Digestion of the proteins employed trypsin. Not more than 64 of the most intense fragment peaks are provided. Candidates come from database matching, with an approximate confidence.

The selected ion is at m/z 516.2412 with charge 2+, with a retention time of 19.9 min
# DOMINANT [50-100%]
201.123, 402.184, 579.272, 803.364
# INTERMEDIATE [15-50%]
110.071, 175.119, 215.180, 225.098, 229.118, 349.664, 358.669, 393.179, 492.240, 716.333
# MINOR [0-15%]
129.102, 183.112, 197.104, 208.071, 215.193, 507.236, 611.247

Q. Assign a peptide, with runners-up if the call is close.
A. DISHSSTER
Posterior probability: 99%

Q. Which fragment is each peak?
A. {"579.27": "y5+", "201.12": "a2+", "803.36": "y7+", "402.18": "y7++", "358.67": "y6++", "716.33": "y6+", "225.10": "internal SH", "110.07": "imm H", "175.12": "y1+", "229.12": "b2+", "393.18": "y7-H2O++", "492.24": "y4+", "349.66": "y6-H2O++", "507.24": "parent-H2O++", "197.10": "internal SH-CO"}

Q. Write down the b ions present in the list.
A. b2.

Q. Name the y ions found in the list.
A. y1, y4, y5, y6 and y7.

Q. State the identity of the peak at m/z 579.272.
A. The ion at m/z 579.272 is y5+, corresponding to the last 5 residues (SSTER), charge 1+.

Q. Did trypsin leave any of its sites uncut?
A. Missed cleavages: none.